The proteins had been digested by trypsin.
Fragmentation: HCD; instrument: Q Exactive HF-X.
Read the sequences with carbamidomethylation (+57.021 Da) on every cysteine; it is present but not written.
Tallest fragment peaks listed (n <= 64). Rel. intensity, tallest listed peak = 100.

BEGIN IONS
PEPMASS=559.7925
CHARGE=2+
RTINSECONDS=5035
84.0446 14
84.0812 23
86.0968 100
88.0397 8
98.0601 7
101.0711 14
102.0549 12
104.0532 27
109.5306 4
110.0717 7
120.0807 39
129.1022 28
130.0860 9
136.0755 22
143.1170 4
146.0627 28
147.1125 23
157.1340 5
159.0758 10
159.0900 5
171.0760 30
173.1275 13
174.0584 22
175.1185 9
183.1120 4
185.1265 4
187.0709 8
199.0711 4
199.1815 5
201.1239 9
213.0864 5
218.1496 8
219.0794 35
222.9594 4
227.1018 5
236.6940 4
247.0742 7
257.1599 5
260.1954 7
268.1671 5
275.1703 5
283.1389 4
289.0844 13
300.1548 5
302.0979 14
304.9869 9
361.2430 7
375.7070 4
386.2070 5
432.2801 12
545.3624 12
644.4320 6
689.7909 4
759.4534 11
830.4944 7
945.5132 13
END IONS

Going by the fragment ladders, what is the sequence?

Precursor m/z 559.7925, charge 2+, neutral mass 1117.570 Da.

The y series goes from the C-terminus, and its starting value is water plus a proton (19.018):
y1 147.1125: +128.0947 = K
y2 260.1954: +113.0829 = L/I
y3 361.2430: +101.0476 = T
y4 432.2801: +71.0371 = A
y5 545.3624: +113.0823 = L/I
y6 644.4320: +99.0696 = V
y7 759.4534: +115.0214 = D
y8 830.4944: +71.0410 = A
y9 945.5132: +115.0188 = D
Last y -> MH+ (whole peptide): 173.06 = M with the terminal +42.01

b series, reading in from the N-terminus, initial value a proton (1.007):
b1 174.0584: +173.0511 = M with the terminal +42.01
b2 289.0844: +115.0260 = D

Answer: the peptide is [Acetyl]-MDADVLATLK, with calculated mass 1117.569 Da. The steps do not tell L from I, so the letters chosen there are not shown by the ladders.

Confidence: very strong
What each peak is: 84.0812: K-NH3 immonium, 86.0968: L/I immonium, 88.0397: D immonium, 104.0532: M immonium, 129.1022: y1-H2O, 130.0860: y1-NH3, 146.0627: a1, 147.1125: y1, 157.1340: int. LA-CO, 159.0758: int. DA-CO, 174.0584: b1, 185.1265: int. LA, 187.0709: int. DA, 260.1954: y2, 289.0844: b2, 302.0979: int. DAD, 361.2430: y3, 432.2801: y4, 545.3624: y5, 644.4320: y6, 759.4534: y7, 830.4944: y8, 945.5132: y9